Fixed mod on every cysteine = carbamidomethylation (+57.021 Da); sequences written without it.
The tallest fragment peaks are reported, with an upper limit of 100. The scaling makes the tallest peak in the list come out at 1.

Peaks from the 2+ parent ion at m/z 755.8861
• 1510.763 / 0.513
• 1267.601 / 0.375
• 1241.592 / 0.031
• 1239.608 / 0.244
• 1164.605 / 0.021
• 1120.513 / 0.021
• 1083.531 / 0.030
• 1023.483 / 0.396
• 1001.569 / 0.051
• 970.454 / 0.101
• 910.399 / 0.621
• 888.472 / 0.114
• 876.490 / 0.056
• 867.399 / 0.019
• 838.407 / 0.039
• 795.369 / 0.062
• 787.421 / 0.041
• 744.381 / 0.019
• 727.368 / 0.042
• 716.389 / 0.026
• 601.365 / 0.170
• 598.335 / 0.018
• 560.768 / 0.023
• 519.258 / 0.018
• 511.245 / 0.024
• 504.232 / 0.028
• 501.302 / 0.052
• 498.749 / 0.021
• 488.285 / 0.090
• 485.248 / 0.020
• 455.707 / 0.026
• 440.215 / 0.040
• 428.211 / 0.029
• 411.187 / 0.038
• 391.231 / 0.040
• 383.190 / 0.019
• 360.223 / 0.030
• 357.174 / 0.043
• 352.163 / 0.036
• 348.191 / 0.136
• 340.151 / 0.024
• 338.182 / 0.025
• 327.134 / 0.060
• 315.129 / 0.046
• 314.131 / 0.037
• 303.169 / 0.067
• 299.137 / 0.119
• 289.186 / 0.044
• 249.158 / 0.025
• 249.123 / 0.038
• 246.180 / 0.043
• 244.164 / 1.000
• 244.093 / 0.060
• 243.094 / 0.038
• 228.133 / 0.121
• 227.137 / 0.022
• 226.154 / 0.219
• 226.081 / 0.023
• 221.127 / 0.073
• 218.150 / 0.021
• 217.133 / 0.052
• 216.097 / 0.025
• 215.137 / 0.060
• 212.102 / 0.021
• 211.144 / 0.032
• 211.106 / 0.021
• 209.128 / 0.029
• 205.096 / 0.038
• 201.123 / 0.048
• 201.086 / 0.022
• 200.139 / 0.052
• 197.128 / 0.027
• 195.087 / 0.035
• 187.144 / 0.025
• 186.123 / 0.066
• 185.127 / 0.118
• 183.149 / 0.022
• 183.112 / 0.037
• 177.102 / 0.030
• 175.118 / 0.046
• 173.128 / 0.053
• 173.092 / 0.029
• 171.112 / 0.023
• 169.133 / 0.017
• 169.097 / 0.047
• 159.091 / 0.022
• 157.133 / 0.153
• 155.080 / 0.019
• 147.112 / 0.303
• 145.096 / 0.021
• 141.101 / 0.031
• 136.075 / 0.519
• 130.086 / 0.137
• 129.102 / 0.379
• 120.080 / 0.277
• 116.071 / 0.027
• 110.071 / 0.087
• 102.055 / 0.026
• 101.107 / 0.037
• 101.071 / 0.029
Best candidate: TFNRFEDLPFPK
Confidence: 99%
Could also be: -
Formula: C72H103N17O19; Matched intensity: 58%; Bond coverage: 8 of 11; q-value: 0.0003; Order taken from the database: T1-F2, N3-R4, F5-E6
Assignments: 101.11 is Imm-K | 102.06 is Imm-E | 120.08 is Imm-F | 129.10 is y_1-H2O | 130.09 is y_1-NH3 | 147.11 is y_1 | 183.15 is int. LP-CO | 211.14 is int. LP | 221.13 is a_2 | 226.15 is y_2-H2O | 227.14 is y_2-NH3 | 244.16 is y_2 | 249.12 is b_2 | 391.23 is y_3 | 455.71 is b_7^2 | 488.29 is y_4 | 519.26 is b_4 | 560.77 is b_9^2 | 601.37 is y_5 | 716.39 is y_6 | 795.37 is b_6 | 910.40 is b_7 | 1023.48 is b_8 | 1239.61 is a_10 | 1267.60 is b_10 | 1510.76 is precursor

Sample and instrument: The enzyme used for digestion was trypsin. The instrument in this experiment was Q Exactive. Fragments with a clear isotope pattern were recalculated as singly charged ions.